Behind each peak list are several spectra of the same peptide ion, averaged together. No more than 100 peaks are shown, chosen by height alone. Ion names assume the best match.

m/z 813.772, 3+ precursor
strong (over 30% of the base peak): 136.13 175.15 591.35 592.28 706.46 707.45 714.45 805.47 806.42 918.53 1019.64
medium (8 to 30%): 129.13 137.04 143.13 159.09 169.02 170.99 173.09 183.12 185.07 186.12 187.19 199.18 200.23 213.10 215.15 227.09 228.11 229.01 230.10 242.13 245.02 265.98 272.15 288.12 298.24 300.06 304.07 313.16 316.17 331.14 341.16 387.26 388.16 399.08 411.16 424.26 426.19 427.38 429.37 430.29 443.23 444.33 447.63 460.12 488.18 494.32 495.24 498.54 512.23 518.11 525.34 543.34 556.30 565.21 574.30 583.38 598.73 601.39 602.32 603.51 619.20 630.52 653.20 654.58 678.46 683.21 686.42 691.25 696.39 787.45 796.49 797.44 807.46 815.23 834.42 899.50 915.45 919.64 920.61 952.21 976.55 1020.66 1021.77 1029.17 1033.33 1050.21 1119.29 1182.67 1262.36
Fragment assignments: 591.35 y5, 706.46 y6, 805.47 y7, 136.13 Y immonium, 1019.64 y9, 707.45 y6 iso1, 592.28 y5 iso1, 175.15 y1, 918.53 y8, 714.45 b7, 806.42 y7 iso1, 1020.66 y9 iso1, 1182.67 y10, 686.42 a7, 488.18 b5, 173.09 b2, 601.39 b6, 574.30 y5-NH3, 696.39 b7-H2O, 1033.33 y18^2, 919.64 y8 iso1, 387.26 y3, 242.13 b3-H2O, 976.55 y17^2, 288.12 y2, 787.45 y7-H2O
Best hit: ATSDLLLVQ(deam)SDLYTLVDGFVIR
Probability correct: 99%
Calculated monoisotopic mass: 2438.2945 Da; Matched intensity: 43%; Bonds covered: 14 of 21

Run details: The sample originates from Zea mays. The fragments were produced by HCD. The fragment scans are low resolution (about ±0.5 m/z).